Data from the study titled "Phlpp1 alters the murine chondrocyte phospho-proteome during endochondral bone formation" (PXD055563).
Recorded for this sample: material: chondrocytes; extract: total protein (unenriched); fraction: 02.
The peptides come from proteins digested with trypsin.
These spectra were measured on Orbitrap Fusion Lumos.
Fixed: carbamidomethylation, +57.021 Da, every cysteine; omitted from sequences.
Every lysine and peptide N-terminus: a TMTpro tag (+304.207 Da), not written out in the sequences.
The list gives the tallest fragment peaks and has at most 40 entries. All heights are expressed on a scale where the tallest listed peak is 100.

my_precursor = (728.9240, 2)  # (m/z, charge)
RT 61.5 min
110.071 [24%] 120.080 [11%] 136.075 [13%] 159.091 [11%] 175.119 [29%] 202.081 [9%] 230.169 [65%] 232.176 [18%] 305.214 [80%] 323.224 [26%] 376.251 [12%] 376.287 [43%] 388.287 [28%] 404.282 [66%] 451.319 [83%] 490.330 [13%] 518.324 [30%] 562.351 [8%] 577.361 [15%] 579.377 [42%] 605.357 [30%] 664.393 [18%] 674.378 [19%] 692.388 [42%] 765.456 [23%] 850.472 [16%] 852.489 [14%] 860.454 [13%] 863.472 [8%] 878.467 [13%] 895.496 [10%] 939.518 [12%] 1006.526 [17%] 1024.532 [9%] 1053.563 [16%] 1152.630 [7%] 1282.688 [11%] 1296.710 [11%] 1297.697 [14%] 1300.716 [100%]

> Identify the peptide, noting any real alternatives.
VNSSWQK [very high, 99%]

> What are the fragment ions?
451.319 -> y1+; 579.377 -> y2+; 765.456 -> y3+; 852.489 -> y4+; 939.518 -> y5+; 1053.563 -> y6+; 404.282 -> b1+; 518.324 -> b2+; 605.357 -> b3+; 692.388 -> b4+; 878.467 -> b5+; 1006.526 -> b6+; 562.351 -> y2-NH3+; 674.378 -> b4-H2O+; 860.454 -> b5-H2O+; 376.287 -> a1+; 490.330 -> a2+; 577.361 -> a3+; 664.393 -> a4+; 850.472 -> a5+; 202.081 -> internal NS; 159.091 -> Imm-W; 305.214 -> cleaved tag

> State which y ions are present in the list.
y1, y2, y3, y4, y5 and y6.

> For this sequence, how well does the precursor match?
Theory gives m/z 728.9238; the error is then +0.2 ppm.